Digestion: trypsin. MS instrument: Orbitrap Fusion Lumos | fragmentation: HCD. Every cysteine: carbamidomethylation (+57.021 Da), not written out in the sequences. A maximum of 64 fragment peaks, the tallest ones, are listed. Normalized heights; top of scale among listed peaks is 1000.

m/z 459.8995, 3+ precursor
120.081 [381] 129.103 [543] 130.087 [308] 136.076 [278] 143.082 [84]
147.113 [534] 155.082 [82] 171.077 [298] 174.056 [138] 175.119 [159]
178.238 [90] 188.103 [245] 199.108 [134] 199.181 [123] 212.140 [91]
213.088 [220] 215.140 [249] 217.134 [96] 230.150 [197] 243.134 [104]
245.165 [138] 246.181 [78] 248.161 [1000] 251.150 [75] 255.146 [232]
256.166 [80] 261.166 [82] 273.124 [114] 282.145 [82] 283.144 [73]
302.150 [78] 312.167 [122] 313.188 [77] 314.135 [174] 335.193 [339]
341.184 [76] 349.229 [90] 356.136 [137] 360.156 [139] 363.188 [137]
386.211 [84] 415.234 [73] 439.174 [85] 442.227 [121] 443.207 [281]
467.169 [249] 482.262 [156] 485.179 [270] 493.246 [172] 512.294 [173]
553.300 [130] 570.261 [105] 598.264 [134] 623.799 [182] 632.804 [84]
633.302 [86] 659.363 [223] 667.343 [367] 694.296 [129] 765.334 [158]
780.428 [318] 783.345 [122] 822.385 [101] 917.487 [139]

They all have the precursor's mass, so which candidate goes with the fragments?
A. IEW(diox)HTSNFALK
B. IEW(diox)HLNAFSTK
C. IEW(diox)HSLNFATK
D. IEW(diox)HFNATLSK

Answer: B
Matched b and y ion counts: 6 for A, 11 for B, 7 for C and 6 for D.

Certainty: 90%
Interpreted peaks:
147.11  y1
248.16  y2
335.19  y3
482.26  y4
553.30  y5
667.34  y6
780.43  y7
917.49  y8
632.80  y10 2+
243.13  b2
598.26  b4
129.10  y1-H2O
130.09  y1-NH3
230.15  y2-H2O
623.80  y10-H2O 2+
215.14  a2
467.17  internal EW(diox)H-H2O
485.18  internal EW(diox)H
120.08  Imm-F
633.30  y10 2+ M+1